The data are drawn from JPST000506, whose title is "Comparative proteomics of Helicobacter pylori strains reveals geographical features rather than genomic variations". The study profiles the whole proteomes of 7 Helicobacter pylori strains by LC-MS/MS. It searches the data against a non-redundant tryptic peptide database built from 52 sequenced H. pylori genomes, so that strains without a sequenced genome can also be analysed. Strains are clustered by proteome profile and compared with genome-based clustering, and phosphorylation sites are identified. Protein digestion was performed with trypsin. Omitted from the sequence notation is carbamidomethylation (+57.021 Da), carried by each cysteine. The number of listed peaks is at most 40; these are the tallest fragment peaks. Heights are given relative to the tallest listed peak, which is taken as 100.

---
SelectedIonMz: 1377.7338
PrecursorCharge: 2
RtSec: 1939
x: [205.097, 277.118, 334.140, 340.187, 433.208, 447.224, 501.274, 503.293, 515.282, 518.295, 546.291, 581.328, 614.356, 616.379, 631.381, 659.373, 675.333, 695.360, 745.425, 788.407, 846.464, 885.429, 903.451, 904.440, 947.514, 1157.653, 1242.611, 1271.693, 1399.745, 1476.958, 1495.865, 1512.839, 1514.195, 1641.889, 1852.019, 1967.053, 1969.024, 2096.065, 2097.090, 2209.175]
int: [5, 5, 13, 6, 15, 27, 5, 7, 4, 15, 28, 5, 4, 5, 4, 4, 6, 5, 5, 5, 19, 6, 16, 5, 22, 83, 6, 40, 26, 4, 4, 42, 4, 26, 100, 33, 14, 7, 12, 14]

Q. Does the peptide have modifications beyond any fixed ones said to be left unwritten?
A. No modification to report.

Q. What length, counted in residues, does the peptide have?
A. Number of residues: 24.

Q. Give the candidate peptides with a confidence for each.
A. LGFEVLEDPLELQNPITTELNTLR
Match probability: 99%

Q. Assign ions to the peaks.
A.
| m/z | ion |
|---|---|
| 1852.019 | y16 |
| 1157.653 | y10 |
| 1512.839 | y13 |
| 1271.693 | y11 |
| 1967.053 | y17 |
| 546.291 | b5 |
| 447.224 | b4 |
| 1399.745 | y12 |
| 1641.889 | y14 |
| 947.514 | y8 |
| 846.464 | y7 |
| 903.451 | b8 |
| 433.208 | internal GFEV |
| 518.295 | a5 |
| 2209.175 | y19 |
| 334.140 | internal GFE |
| 2096.065 | y18 |
| 503.293 | y4 |
| 340.187 | internal PLE |
| 885.429 | b8-H2O |
| 1242.611 | b11 |
| 788.407 | b7 |
| 205.097 | internal GF |
| 581.328 | internal PLELQ |
| 616.379 | y5 |
| 277.118 | internal FE |
| 745.425 | y6 |
| 659.373 | b6 |
| 631.381 | a6 |

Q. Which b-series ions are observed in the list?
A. b4, b5, b6, b7, b8 and b11.